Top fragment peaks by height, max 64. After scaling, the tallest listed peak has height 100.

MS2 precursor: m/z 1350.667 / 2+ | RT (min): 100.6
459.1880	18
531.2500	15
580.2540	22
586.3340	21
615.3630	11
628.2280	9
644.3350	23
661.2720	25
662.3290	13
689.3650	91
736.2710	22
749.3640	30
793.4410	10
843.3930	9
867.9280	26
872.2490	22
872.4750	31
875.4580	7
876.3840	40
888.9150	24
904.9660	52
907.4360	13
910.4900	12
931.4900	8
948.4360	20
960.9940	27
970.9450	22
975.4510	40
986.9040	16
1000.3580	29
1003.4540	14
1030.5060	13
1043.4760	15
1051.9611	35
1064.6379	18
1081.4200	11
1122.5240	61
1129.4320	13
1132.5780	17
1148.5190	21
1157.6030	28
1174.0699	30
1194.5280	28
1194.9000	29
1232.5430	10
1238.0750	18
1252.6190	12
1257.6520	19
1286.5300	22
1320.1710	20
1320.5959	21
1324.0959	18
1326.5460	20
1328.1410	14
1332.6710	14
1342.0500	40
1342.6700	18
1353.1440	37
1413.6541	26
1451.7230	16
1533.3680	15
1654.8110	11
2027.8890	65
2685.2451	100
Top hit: LM(ox)SELVSNGVQIYQFPTDDDTIAK
Confidence in the match: 90%
Calculated monoisotopic mass: 2699.3000 Da; Share of listed intensity explained: 18%; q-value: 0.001; Precursor neutral mass: 2699.319 Da
Identified fragments:
459.1880 → b(4)-H2O
644.3350 → y(6)-H2O
662.3290 → y(6)
689.3650 → b(6)
975.4510 → y(9)
1122.5240 → y(10)
1413.6541 → y(12)
1654.8110 → y(14)

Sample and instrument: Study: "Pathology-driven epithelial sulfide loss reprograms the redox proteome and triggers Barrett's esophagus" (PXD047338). The specimen is from Homo sapiens. The study examines protein persulfidation and total proteome changes in esophageal epithelium across healthy squamous, reflux-exposed (GERD) and metaplastic (Barrett's esophagus) tissue from patients. Experimental models altering hydrogen sulfide levels are also used. Sample conditions: material: esophageal biopsy. Enzyme used for proteolysis: trypsin. Mass spectrometer: timsTOF Pro 2.